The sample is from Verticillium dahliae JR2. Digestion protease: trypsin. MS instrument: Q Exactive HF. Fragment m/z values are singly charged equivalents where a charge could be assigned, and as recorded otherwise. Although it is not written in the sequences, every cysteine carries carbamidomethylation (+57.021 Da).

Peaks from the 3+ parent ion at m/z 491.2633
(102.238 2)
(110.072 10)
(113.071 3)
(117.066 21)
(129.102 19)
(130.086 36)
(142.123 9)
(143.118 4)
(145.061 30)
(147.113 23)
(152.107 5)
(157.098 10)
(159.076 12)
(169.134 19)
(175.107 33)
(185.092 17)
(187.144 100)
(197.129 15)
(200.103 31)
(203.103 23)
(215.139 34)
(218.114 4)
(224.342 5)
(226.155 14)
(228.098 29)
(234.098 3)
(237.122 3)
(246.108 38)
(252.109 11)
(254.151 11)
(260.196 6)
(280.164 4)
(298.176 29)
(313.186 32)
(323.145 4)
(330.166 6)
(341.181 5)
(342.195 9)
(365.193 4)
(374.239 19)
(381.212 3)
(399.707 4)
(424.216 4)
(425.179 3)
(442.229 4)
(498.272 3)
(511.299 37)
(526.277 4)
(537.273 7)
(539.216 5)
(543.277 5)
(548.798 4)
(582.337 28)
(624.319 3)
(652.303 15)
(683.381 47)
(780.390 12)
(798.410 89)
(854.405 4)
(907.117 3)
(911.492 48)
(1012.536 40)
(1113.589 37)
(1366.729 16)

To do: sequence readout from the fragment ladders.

With a charge of 3+, the precursor at m/z 491.2633 amounts to 1470.768 Da as a neutral molecule.

y ions, from the C-terminus, starting at water plus a proton (19.018):
y1 147.113: +128.095 = K
y2 260.196: +113.083 = L/I
y3 374.239: +114.043 = N
y4 511.299: +137.060 = H
y5 582.337: +71.038 = A
y6 683.381: +101.044 = T
y7 798.410: +115.029 = D
y8 911.492: +113.082 = L/I
y9 1012.536: +101.044 = T
y10 1113.589: +101.053 = T
The whole peptide (MH+) lies 358.19 above the last y ion, matching a stretch that the mass alone does not identify

Starting from a proton (1.007), the b series reads from the N-terminus:
b2 145.061: +144.054 = possibly G + S (order not shown)
b3 246.108: +101.047 = T

From b 246.108, y 1113.589 and the neutral mass: 113.09 = L/I

Combined: [144.054]TLTTLDTAHNLK. These steps give only the mass of each gap. I and L are not distinguished.

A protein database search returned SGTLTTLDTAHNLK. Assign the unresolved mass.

SG accounts for the 144.054 gap (calc. 144.053).
Calculated mass 1470.768 Da; observed 1470.768 Da.

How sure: almost certain, 99%
Identified fragments: y1 = 147.113, y2 = 260.196, y3 = 374.239, y4 = 511.299, y5 = 582.337, y6 = 683.381, y6^2+ = 342.195, y7 = 798.410, y7^2+ = 399.707, y8 = 911.492, y9 = 1012.536, y10 = 1113.589, b2 = 145.061, b3 = 246.108, y1-H2O = 129.102, y1-NH3 = 130.086, y13-H2O = 1366.729, b3-H2O = 228.098, b4-H2O = 341.181, b5-H2O = 442.229, b6-H2O = 543.277, a2 = 117.066, a3 = 218.114, internal GT = 159.076, internal TT-CO = 175.107, internal TT-H2O = 185.092, internal TL-CO = 187.144, internal TL-H2O = 197.129, internal TT = 203.103, internal TL = 215.139, internal HN = 252.109, internal AHN = 323.145, internal TLD = 330.166, internal HNL = 365.193, internal DTAH = 425.179, immonium H = 110.072